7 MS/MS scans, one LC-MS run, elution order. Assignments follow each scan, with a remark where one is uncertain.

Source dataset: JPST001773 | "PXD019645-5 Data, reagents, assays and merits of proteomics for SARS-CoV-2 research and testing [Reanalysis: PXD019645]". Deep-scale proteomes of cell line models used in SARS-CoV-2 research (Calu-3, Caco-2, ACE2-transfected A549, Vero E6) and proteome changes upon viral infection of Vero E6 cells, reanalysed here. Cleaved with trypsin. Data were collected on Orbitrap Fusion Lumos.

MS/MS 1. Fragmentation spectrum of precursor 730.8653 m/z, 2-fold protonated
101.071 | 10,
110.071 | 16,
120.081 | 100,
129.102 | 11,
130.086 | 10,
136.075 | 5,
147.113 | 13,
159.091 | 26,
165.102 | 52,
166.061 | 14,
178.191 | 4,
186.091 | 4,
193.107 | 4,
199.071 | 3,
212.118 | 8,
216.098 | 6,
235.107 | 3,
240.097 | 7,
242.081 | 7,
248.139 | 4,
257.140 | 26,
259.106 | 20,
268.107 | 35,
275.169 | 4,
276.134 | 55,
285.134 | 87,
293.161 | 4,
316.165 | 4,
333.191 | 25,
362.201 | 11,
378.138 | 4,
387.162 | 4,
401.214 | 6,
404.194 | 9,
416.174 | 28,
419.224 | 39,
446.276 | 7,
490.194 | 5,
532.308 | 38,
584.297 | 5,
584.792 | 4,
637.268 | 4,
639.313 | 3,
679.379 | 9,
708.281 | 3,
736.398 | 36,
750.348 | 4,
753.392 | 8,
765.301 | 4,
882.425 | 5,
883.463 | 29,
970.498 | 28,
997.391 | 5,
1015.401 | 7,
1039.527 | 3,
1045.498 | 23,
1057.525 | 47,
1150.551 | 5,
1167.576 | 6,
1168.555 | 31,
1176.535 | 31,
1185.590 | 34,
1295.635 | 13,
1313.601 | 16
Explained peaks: 120.081 -> imm. F; 276.134 -> b(2); 1057.525 -> y(10); 419.224 -> y(4); 532.308 -> y(5); 736.398 -> y(7); 1185.590 -> y(11); 883.463 -> y(8); 970.498 -> y(9); 259.106 -> b(2)-NH3; 147.113 -> y(1); 1295.635 -> y(12)-H2O; 362.201 -> y(3); 129.102 -> y(1)-H2O; 130.086 -> y(1)-NH3; 101.071 -> imm. Q; 679.379 -> y(6); 404.194 -> b(3); 401.214 -> y(4)-H2O; 1167.576 -> y(11)-H2O; 216.098 -> QS internal; 584.297 -> y(11)-H2O^2+; 387.162 -> b(3)-NH3; 248.139 -> a(2); 584.792 -> y(11)-NH3^2+; 275.169 -> y(2); 1039.527 -> y(10)-H2O; 235.107 -> SF internal
Best match: FQQSSFGFLGSQK
Confidence: very high
Chemical formula: C67H97N17O20
Precursor error: +4.4 ppm
Bond coverage: 11 of 12
Measured neutral mass: 1459.716 Da

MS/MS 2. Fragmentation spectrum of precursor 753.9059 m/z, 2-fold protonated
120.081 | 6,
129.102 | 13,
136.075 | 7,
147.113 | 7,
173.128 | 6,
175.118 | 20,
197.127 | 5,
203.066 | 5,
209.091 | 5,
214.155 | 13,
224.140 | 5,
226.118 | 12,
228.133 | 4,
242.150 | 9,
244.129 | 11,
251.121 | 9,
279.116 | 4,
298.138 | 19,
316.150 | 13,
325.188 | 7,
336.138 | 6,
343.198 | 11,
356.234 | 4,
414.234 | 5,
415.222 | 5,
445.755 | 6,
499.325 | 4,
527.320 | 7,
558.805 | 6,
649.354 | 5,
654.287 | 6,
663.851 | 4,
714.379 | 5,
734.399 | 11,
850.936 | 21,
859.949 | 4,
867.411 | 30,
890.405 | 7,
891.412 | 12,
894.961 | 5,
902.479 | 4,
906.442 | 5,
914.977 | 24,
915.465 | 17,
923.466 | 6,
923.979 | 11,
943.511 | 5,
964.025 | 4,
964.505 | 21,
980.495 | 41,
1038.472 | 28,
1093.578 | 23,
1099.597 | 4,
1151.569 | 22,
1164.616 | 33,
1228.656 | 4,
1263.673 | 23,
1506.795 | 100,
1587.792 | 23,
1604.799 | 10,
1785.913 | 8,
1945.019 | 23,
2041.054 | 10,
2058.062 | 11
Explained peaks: 980.495 -> y(8); 1164.616 -> y(10); 867.411 -> y(7); 1263.673 -> y(11); 1093.578 -> y(9); 175.118 -> y(1); 226.118 -> b(2)-H2O; 343.198 -> b(3); 244.129 -> b(2); 325.188 -> b(3)-H2O; 527.320 -> b(5); 136.075 -> imm. Y; 414.234 -> b(4); 499.325 -> a(5)
Best match: DKVALLIGNMNYR
Confidence: very high
Chemical formula: C66H111N19O19S
Precursor error: -3.4 ppm
Bond coverage: 6 of 12
Measured neutral mass: 1505.797 Da

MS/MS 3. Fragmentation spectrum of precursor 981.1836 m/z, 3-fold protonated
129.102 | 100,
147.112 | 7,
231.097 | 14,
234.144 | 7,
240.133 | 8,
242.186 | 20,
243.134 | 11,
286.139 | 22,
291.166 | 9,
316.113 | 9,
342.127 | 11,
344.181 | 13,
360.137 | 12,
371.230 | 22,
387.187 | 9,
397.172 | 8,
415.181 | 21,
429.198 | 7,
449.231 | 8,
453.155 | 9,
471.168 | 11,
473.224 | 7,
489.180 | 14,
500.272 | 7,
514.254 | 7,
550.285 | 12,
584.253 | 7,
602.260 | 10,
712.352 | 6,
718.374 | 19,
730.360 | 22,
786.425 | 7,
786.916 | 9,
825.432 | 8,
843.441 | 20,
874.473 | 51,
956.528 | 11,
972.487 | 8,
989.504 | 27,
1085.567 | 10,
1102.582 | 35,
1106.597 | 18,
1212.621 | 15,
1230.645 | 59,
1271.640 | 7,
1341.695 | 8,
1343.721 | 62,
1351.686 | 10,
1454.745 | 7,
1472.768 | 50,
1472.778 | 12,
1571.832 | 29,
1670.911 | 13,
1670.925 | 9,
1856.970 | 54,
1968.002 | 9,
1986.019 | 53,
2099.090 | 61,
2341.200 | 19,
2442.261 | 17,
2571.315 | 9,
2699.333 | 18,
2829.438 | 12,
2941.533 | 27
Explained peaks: 129.102 -> y(1)-H2O; 1343.721 -> y(13); 2099.090 -> y(20); 1230.645 -> y(12); 1856.970 -> y(18); 1986.019 -> y(19); 874.473 -> y(9); 1472.768 -> y(14); 1102.582 -> y(11); 1571.832 -> y(15); 989.504 -> y(10); 2941.533 -> precursor; 286.139 -> GEV internal; 730.360 -> b(6); 371.230 -> b(3); 415.181 -> EGEV internal; 843.441 -> b(7); 242.186 -> b(2); 2341.200 -> y(22); 718.374 -> y(8); 1106.597 -> y(21)^2+; 2442.261 -> y(23); 1212.621 -> y(12)-H2O; 231.097 -> ET internal; 489.180 -> EETE internal; 344.181 -> TEI internal; 1670.911 -> y(16); 550.285 -> y(6); 360.137 -> EET internal; 243.134 -> EI internal; 342.127 -> EET-H2O internal; 956.528 -> b(8); 1085.567 -> b(9); 1968.002 -> y(19)-H2O; 387.187 -> KEE internal; 291.166 -> y(3); 2571.315 -> y(24); 316.113 -> EGE internal; 449.231 -> y(5); 1341.695 -> y(25)-H2O^2+; 825.432 -> b(7)-H2O; 972.487 -> y(10)-NH3; 1271.640 -> b(11); 473.224 -> ETEI internal; 147.112 -> y(1); 429.198 -> IEGE internal; 500.272 -> b(4); 1454.745 -> y(14)-H2O; 786.425 -> y(15)^2+; 234.144 -> y(2); 712.352 -> b(6)-H2O
Best match: IKEETEIIEGEVVEIQIDRPATGTGSK
Confidence: very high
Chemical formula: C126H213N33O47
Precursor error: -0.1 ppm
Bond coverage: 22 of 26
Measured neutral mass: 2940.529 Da

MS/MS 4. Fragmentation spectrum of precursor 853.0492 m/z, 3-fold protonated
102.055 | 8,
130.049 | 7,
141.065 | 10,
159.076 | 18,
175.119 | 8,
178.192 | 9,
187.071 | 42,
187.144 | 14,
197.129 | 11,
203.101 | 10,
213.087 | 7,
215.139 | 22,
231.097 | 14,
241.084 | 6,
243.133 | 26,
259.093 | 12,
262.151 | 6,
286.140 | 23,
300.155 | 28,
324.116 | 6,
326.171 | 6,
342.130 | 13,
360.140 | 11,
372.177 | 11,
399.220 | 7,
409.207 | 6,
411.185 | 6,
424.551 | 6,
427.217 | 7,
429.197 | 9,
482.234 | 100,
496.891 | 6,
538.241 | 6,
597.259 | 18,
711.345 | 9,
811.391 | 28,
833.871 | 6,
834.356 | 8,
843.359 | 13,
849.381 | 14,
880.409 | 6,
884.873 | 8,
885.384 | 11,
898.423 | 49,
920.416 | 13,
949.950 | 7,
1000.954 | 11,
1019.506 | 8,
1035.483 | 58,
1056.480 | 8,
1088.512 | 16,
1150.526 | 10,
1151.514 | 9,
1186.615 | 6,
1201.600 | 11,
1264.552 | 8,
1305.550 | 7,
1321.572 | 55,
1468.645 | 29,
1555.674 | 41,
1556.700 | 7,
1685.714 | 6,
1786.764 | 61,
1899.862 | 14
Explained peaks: 482.234 -> y(4); 1035.483 -> y(9); 1321.572 -> y(12); 898.423 -> y(8); 187.071 -> b(2); 1555.674 -> y(14); 1468.645 -> y(13); 811.391 -> y(7); 300.155 -> b(3); 243.133 -> EI internal; 286.140 -> LDG internal; 215.139 -> TI internal; 159.076 -> a(2); 597.259 -> y(5); 187.144 -> TI-CO internal; 231.097 -> ET internal; 342.130 -> EET-H2O internal; 259.093 -> EE internal; 197.129 -> TI-H2O internal; 372.177 -> EIE internal; 360.140 -> EET internal; 203.101 -> ET-CO internal; 429.197 -> b(4); 102.055 -> imm. E; 1264.552 -> y(11); 175.119 -> y(1); 834.356 -> y(15)-NH3^2+; 884.873 -> y(16)-NH3^2+; 213.087 -> ET-H2O internal; 241.084 -> EE-H2O internal; 880.409 -> y(8)-H2O; 262.151 -> y(2); 411.185 -> b(4)-H2O
Best match: GEIEETITESFGNDHSTLDGYSR
Confidence: very high
Chemical formula: C107H161N29O44
Precursor error: +0.2 ppm
Bond coverage: 14 of 22
Measured neutral mass: 2556.126 Da

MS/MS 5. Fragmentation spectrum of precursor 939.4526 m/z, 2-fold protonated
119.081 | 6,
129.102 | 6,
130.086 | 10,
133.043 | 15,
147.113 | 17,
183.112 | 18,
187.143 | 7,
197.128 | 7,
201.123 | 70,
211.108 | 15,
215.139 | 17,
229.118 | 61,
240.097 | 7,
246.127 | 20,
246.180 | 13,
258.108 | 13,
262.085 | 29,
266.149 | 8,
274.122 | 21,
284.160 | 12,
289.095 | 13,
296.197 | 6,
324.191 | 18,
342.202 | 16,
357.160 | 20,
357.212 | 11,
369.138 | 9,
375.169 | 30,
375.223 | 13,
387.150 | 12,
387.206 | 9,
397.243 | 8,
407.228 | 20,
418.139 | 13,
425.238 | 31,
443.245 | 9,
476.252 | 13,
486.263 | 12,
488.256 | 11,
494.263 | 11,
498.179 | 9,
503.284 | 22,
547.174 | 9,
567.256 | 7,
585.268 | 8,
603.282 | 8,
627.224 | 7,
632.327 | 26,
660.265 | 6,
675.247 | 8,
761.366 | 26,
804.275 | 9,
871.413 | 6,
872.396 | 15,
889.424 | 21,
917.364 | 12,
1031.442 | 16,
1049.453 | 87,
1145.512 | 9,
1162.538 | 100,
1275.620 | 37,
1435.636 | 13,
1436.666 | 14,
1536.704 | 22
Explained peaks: 1162.538 -> y(9); 1049.453 -> y(8); 201.123 -> a(2); 229.118 -> b(2); 1275.620 -> y(10); 425.238 -> b(4)-H2O; 375.169 -> LTC(+57.02) internal; 262.085 -> TC(+57.02) internal; 632.327 -> y(5); 761.366 -> y(6); 1536.704 -> y(12); 503.284 -> y(4); 274.122 -> C(+57.02)I internal; 889.424 -> y(7); 357.160 -> LTC(+57.02)-H2O internal; 246.127 -> C(+57.02)I-CO internal; 324.191 -> b(3)-H2O; 147.113 -> y(1); 215.139 -> LT internal; 342.202 -> b(3); 1031.442 -> y(8)-H2O; 211.108 -> b(2)-H2O; 133.043 -> imm. C(cam); 872.396 -> y(7)-NH3; 289.095 -> C(+57.02)Q internal; 418.139 -> C(+57.02)QE internal; 246.180 -> y(2); 258.108 -> QE internal; 375.223 -> y(3); 387.150 -> QEE internal; 357.212 -> y(3)-H2O; 488.256 -> LTC(+57.02)I internal; 130.086 -> y(1)-NH3; 1145.512 -> y(9)-NH3; 443.245 -> b(4); 387.206 -> C(+57.02)IL internal; 369.138 -> QEE-H2O internal; 585.268 -> b(5)-H2O; 603.282 -> b(5); 197.128 -> LT-H2O internal; 240.097 -> QE-H2O internal; 187.143 -> LT-CO internal; 871.413 -> y(7)-H2O; 129.102 -> y(1)-H2O
Best match: EVLTC(+57.02)ILC(+57.02)QEEQEVK
Confidence: very high
Chemical formula: C78H132N20O29S2
Precursor error: -0.2 ppm
Bond coverage: 13 of 14
Measured neutral mass: 1876.891 Da

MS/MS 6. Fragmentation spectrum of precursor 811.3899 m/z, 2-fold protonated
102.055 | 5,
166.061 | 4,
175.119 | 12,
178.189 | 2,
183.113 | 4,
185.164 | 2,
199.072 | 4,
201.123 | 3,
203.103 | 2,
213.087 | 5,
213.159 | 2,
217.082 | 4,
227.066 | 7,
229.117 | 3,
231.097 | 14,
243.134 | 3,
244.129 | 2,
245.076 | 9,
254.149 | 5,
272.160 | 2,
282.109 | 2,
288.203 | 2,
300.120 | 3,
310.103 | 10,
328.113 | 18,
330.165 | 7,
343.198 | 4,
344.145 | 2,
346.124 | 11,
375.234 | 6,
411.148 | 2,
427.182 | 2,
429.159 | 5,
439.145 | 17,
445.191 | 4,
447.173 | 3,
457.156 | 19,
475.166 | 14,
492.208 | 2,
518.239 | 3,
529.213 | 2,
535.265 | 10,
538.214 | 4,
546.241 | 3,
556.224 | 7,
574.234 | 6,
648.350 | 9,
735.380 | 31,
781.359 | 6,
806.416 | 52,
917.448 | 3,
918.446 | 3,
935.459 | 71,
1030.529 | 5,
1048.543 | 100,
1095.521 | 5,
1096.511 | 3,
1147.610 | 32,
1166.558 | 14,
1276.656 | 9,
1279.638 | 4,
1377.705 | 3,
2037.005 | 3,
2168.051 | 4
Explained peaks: 1048.543 -> y(9); 935.459 -> y(8); 806.416 -> y(7); 1147.610 -> y(10); 735.380 -> y(6); 457.156 -> b(4)-H2O; 328.113 -> ETD-H2O internal; 231.097 -> a(2); 475.166 -> b(4); 175.119 -> y(1); 346.124 -> ETD internal; 535.265 -> y(4); 648.350 -> y(5); 556.224 -> b(5)-H2O; 574.234 -> b(5); 375.234 -> y(3); 102.055 -> a(1); 1030.529 -> y(9)-H2O; 254.149 -> ASL-H2O internal; 183.113 -> SL-H2O internal; 217.082 -> TD internal; 199.072 -> TD-H2O internal; 445.191 -> ETDV internal; 546.241 -> a(5); 201.123 -> SL internal; 918.446 -> y(8)-H2O isotope; 447.173 -> a(4); 917.448 -> y(8)-H2O; 518.239 -> y(4)-NH3; 243.134 -> LE internal; 272.160 -> ASL internal; 288.203 -> y(2); 213.159 -> VL internal; 185.164 -> VL-CO internal
Best match: EETDVLEASLC(+57.02)SLR
Confidence: moderate
Lower-ranked matches: ETEDVLEASLC(+57.02)SLR (very low)
These differ by one swap of neighbours.
Measured neutral mass: 1620.765 Da

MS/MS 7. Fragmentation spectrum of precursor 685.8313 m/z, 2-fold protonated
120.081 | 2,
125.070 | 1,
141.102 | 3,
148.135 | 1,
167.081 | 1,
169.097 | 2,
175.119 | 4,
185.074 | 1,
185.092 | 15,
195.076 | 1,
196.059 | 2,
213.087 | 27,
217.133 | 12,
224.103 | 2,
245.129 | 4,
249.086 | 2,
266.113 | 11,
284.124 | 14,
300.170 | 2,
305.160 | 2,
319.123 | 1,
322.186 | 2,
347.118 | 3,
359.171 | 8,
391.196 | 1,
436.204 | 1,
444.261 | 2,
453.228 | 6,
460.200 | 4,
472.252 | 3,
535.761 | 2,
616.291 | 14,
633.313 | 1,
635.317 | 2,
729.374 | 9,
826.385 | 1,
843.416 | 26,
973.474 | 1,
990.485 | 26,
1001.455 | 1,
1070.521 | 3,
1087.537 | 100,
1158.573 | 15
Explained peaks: 1087.537 -> y(8); 213.087 -> b(2); 990.485 -> y(7); 843.416 -> y(6); 185.092 -> a(2); 1158.573 -> y(9); 284.124 -> b(3); 616.291 -> y(4); 217.133 -> PF-CO internal; 266.113 -> b(3)-H2O; 729.374 -> y(5); 359.171 -> PFN internal; 453.228 -> y(3); 245.129 -> PF internal; 175.119 -> y(1); 141.102 -> PA-CO internal; 1070.521 -> y(8)-NH3; 472.252 -> PFNL internal; 169.097 -> PA internal; 120.081 -> imm. F; 305.160 -> y(2)-NH3; 635.317 -> PFNLY internal; 322.186 -> y(2); 535.761 -> y(8)-NH3^2+; 436.204 -> y(3)-NH3; 195.076 -> b(2)-H2O; 391.196 -> NLY internal; 826.385 -> y(6)-NH3
Best match: DPAPFNLYMFR
Confidence: very high
Chemical formula: C65H91N15O16S
Precursor error: -0.6 ppm
Bond coverage: 9 of 10
Measured neutral mass: 1369.648 Da